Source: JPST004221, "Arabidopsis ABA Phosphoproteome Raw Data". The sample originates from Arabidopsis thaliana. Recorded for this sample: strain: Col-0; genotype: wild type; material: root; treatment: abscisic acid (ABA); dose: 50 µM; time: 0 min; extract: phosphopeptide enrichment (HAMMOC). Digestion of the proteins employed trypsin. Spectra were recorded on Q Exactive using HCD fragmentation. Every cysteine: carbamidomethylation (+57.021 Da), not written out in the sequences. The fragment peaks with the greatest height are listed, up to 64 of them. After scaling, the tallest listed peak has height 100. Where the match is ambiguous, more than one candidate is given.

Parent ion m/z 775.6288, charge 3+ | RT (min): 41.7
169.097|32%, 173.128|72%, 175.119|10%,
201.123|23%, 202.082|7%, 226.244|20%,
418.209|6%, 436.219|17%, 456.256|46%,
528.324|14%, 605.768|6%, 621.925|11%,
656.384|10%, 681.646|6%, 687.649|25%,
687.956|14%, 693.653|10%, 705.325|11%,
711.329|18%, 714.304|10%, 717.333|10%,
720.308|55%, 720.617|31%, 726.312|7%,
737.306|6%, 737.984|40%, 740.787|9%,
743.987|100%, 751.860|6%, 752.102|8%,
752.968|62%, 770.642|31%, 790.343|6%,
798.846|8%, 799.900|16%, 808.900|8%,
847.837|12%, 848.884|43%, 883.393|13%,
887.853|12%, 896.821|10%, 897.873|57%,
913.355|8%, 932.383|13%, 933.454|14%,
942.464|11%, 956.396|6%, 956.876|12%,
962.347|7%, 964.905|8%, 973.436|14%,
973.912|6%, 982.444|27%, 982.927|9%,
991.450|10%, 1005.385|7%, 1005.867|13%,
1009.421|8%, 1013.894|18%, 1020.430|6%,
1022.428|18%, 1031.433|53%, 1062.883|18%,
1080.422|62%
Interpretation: SLNSMDVDS(ph)DS(ph)ENDQPQKR
How sure: 90%
PTMs: phosphorylation on S9 and phosphorylation on S11
Mass error: -0.8 ppm
Bonds covered: 7 of 18
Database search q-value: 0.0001
Neutral mass: 2323.865 Da
Annotated peaks:
* 173.128 = a2+
* 175.119 = y1+
* 201.123 = b2+
* 528.324 = y4+
* 656.384 = y5+
* 740.787 = y12-H3PO4++
* 847.837 = y14-H3PO4++
* 896.821 = y14++
* 913.355 = y15-H3PO4++
* 956.876 = y16-H3PO4++
* 962.347 = y15++
* 1005.867 = y16++
* 1013.894 = y17-H3PO4++
* 1062.883 = y17++